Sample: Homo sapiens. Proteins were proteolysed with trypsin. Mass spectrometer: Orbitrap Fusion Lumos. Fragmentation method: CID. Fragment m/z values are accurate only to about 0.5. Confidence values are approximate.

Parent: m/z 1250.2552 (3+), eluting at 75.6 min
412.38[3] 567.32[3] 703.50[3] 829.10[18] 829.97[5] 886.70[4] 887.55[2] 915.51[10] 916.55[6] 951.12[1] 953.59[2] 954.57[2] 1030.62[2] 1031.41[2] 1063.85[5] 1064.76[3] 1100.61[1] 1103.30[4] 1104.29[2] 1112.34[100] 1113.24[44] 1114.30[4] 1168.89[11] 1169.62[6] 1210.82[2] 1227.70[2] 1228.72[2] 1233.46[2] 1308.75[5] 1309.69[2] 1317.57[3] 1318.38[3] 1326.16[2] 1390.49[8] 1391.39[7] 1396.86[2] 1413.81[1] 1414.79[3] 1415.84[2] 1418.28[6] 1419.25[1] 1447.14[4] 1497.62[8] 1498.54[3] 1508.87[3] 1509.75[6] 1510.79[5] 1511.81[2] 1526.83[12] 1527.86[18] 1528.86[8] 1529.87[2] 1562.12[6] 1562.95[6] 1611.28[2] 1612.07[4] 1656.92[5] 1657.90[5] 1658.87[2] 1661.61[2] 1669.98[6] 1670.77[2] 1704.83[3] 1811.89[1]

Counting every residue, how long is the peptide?
The peptide has 34 residues.

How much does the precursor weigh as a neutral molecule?
Applying (m/z − 1.00728) × 3 yields 3747.744 Da.

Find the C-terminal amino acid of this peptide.
K, that is, lysine.

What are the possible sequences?
- VGANGEVETLEQGELPPQEDPSWQKDPDYQPPAK: confident

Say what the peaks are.
y4 at 412.38 | y6 at 703.50 | y14²⁺ at 829.10 | y15²⁺ at 886.70 | y8 at 915.51 | y8+i at 916.55 | y18²⁺ at 1063.85 | y19²⁺ at 1112.34 | y20²⁺ at 1168.89 | b12 at 1227.70 | y24²⁺ at 1390.49 | y25²⁺ at 1447.14 | y26²⁺ at 1497.62 | b15-H2O at 1508.87 | b15-NH3 at 1509.75 | b15-NH3+i at 1510.79 | b15 at 1526.83 | y27²⁺ at 1562.12 | y14 at 1656.92 | y14+i at 1657.90

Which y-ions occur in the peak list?
y4, y6, y8, y14, y15, y18, y19, y20, y24, y25, y26 and y27.

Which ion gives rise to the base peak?
m/z 1112.34: y19²⁺, the last 19 residues (PPQEDPSWQKDPDYQPPAK), charge 2+.

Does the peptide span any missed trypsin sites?
Yes, 1; the enzyme did not cut after K25.

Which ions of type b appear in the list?
b12 and b15.